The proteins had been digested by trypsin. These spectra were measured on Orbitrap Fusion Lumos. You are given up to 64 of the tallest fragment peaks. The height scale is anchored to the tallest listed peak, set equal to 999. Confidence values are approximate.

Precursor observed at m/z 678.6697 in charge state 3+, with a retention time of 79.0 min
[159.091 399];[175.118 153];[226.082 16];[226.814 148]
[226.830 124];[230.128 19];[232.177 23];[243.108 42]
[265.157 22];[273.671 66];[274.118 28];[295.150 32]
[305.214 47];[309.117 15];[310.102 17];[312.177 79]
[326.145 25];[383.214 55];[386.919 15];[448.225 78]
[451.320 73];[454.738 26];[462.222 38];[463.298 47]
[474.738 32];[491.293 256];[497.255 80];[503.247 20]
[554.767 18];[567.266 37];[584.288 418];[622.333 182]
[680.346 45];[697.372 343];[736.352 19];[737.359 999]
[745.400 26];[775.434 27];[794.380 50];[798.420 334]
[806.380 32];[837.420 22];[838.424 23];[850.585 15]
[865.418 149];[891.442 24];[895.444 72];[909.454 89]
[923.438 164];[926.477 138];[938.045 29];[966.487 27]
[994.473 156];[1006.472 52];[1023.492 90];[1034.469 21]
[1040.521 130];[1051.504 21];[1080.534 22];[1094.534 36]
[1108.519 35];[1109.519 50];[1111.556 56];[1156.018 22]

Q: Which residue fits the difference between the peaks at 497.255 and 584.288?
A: The spacing comes out at 87.033. That corresponds to serine (S), residue mass 87.032.

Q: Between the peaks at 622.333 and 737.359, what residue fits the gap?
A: The residue matching the gap of 115.026 is aspartate (D), residue mass 115.027.

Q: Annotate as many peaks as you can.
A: 175.12 -> y(1)+ +R, 312.18 -> y(2)+ +H, 383.21 -> y(3)+ +A, 497.26 -> y(4)+ +N, 584.29 -> y(5)+ +S, 697.37 -> y(6)+ +L, 798.42 -> y(7)+ +T, 926.48 -> y(8)+ +Q, 1040.52 -> y(9)+ +N, 1111.56 -> y(10)+ +A, 491.29 -> b(1)+ +(+304.21)-W, 622.33 -> b(2)+ +M, 737.36 -> b(3)+ +D, 923.44 -> b(4)+ +W, 994.47 -> b(5)+ +A, 1108.52 -> b(6)+ +N, 295.15 -> y(2)-NH3+, 567.27 -> y(5)-NH3+, 680.35 -> y(6)-NH3+, 909.45 -> y(8)-NH3+, 454.74 -> y(8)-H2O++, 1023.49 -> y(9)-NH3+, 1094.53 -> y(10)-NH3+, 463.30 -> a(1)+, 895.44 -> a(4)+, 966.49 -> a(5)+, 243.11 -> internal NQ, 159.09 -> imm(W), 305.21 -> whole tag

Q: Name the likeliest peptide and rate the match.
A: {"(+304.21)-WMDWANQTLSNAHR": "99%"}